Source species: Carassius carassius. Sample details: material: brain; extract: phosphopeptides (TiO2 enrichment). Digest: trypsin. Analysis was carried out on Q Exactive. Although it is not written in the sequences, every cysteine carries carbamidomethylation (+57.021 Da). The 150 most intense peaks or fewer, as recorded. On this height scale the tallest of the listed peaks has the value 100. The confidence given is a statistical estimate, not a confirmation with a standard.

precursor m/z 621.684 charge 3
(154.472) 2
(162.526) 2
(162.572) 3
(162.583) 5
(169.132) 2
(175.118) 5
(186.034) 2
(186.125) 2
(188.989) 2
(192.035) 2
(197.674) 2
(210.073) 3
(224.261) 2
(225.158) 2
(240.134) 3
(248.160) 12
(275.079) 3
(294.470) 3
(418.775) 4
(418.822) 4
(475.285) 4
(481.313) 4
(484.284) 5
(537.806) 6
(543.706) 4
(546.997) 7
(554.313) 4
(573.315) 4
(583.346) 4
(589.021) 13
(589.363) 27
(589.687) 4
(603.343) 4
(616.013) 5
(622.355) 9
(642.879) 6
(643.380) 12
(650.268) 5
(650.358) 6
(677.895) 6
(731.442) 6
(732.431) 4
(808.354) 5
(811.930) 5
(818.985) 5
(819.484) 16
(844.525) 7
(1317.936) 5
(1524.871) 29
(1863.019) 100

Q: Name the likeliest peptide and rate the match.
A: KLGLS(ph)PLTELKQNITK
Estimated confidence: near certain

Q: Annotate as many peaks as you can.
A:
- 589.021: precursor-H3PO4^3+
- 248.160: y2
- 844.525: y7
- 731.442: y6
- 642.879: y11^2+
- 537.806: y9^2+
- 616.013: precursor-NH3^3+
- 818.985: y15-H3PO4^2+
- 603.343: y5
- 475.285: y4
- 481.313: b5-H3PO4
- 225.158: b2-NH3

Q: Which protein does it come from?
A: Tumor protein D54-like isoform X1 (LOC113094683, A0A6P6P616, Carassius auratus), residues 82 to 97.

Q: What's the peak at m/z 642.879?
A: That peak, m/z 642.879, is y11^2+: the last 11 residues (PLTELKQNITK), charge 2+.

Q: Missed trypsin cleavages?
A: 2 altogether: after K1 and K11.

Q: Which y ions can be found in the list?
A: y2, y4, y5, y6, y7, y9 and y11.